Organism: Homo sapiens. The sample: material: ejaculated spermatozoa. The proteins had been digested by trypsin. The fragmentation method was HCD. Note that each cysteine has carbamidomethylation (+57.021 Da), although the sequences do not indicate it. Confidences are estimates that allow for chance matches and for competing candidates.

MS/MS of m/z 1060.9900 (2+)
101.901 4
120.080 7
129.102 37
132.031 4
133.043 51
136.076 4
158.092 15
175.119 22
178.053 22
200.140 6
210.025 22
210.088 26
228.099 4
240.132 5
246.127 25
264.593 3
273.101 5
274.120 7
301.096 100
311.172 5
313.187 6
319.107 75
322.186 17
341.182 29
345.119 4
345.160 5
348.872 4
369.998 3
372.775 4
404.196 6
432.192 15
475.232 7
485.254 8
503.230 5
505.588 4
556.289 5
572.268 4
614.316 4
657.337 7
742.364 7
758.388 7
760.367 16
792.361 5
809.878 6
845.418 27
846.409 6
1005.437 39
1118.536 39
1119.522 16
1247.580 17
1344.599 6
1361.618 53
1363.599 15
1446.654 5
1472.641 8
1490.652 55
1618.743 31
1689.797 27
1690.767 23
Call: GTCIAKENELCSTTAYFR
Confidence in the match: 99%
Formula: C89H141N25O31S2
Monoisotopic mass: 2119.9667 Da
Protein match: Prostate and testis expressed protein 4 (PATE4, P0C8F1)
Residues: 41-58
Taxon: Homo sapiens
Residues whose order the peaks leave open: G1-C3
Assignments:
301.096	b3-H2O
319.107	b3
1490.652	y12
1361.618	y11
133.043	imm(C(cam))
1005.437	y8
1118.536	y9
1618.743	y13
1689.797	y14
845.418	y7
246.127	int(CI-CO)
175.119	y1
1247.580	y10
322.186	y2
760.367	b7
1363.599	b12
432.192	b4
158.092	y1-NH3
1472.641	y12-H2O
485.254	y3
657.337	y5
274.120	int(CI)
120.080	imm(F)
475.232	a5
742.364	b7-H2O
758.388	y6
404.196	a4
200.140	int(AK)
809.878	y13++
1344.599	y11-NH3
503.230	b5
345.160	int(CIA)
1446.654	b13-H2O
556.289	y4
136.076	imm(Y)